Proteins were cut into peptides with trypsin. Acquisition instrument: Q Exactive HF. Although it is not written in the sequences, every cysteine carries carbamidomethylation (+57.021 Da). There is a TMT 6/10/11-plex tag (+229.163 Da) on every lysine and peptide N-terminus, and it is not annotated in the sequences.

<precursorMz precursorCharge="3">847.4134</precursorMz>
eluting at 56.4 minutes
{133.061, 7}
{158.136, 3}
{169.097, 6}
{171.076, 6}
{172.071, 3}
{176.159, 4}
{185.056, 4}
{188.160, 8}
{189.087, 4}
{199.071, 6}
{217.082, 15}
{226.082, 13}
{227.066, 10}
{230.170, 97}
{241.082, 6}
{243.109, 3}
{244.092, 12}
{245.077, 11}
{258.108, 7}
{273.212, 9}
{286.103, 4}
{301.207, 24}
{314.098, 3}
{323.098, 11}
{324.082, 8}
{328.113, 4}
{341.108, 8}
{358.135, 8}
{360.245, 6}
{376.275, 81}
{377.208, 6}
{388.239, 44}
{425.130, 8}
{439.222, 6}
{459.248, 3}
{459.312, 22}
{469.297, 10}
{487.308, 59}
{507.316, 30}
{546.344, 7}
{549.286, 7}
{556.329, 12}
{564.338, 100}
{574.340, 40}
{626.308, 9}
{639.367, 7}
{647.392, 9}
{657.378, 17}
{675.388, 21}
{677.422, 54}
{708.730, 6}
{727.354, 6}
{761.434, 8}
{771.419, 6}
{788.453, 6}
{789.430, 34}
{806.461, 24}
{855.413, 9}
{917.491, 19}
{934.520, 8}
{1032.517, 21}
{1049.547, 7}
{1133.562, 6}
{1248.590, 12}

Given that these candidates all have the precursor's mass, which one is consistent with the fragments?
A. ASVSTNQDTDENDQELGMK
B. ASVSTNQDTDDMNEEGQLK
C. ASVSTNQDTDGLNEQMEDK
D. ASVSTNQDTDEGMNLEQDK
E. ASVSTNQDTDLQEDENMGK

Choice A, ASVSTNQDTDENDQELGMK. How many b and y ions match? 17 for A, 11 for B, 11 for C, 11 for D and 12 for E.

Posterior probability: 99%
Explained peaks:
- 564.338: y3
- 230.170: intact tag
- 376.275: y1
- 487.308: b3
- 677.422: y4
- 388.239: b2
- 574.340: b4
- 789.430: b6
- 507.316: y2
- 806.461: y5
- 301.207: b1
- 459.312: a3
- 1032.517: b8
- 675.388: b5
- 917.491: b7
- 657.378: b5-H2O
- 217.082: int. DT
- 244.092: int. QD
- 556.329: b4-H2O
- 1248.590: b10
- 245.077: int. DE
- 469.297: b3-H2O
- 227.066: int. DE-H2O
- 273.212: a1
- 647.392: a5
- 934.520: y6
- 761.434: a6
- 358.135: int. NQD
- 258.108: int. QE
- 1049.547: y7
- 546.344: a4
- 771.419: b6-H2O
- 1133.562: b9
- 199.071: int. DT-H2O
- 171.076: int. ST-H2O
- 788.453: y5-H2O
- 360.245: a2
- 189.087: int. ST
- 243.109: int. NQ
- 459.248: y6-NH3++